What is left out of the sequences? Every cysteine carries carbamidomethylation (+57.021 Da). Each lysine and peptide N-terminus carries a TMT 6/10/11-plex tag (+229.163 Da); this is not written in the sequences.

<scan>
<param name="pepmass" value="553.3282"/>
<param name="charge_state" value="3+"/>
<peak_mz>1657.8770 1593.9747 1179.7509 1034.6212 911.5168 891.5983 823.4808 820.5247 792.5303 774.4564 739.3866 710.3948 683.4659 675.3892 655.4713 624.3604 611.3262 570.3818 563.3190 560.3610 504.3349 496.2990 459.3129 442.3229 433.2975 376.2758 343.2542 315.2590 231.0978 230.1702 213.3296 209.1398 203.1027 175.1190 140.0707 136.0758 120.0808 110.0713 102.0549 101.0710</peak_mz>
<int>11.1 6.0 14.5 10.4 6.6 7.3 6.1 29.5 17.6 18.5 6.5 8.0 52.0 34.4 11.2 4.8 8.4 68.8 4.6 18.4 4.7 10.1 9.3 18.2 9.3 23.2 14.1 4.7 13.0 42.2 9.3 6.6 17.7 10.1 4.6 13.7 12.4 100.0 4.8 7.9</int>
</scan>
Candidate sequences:
  LVQIHVDTM(+15.99)K	99%
Mods: oxidation on M9
Molecular formula: C68[13C]8H130N16[15N]2O20S
Monoisotopic mass: 1656.9639 Da
Intensity explained: 73%
Source protein: Deoxynucleoside triphosphate triphosphohydrolase SAMHD1 (SAMHD1, Q9Y3Z3)
Taxon: Homo sapiens
Stretches of unproven order: T8-M9
Peak assignments:
- 101.0710: Imm-Q
- 110.0713: Imm-H
- 230.1702: cleaved tag
- 315.2590: a1
- 343.2542: b1
- 376.2758: y1
- 442.3229: b2
- 459.3129: y2-CH4SO
- 560.3610: y3-CH4SO
- 570.3818: b3
- 624.3604: y3
- 655.4713: a4
- 675.3892: y4-CH4SO
- 683.4659: b4
- 739.3866: y4
- 774.4564: y5-CH4SO
- 792.5303: a5
- 820.5247: b5
- 911.5168: y6-CH4SO
- 1034.6212: b7

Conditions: The sample was prepared from Homo sapiens. Conditions of this sample: material: esophageal biopsy; multiplexed: Barrett's esophagus, paired adjacent normal and non-Barrett's control biopsies. Proteolysis was carried out with trypsin. The instrument in this experiment was Q Exactive HF-X. Peaks come from MaxQuant's processed lists, in which most multiply charged fragments are given as 1+.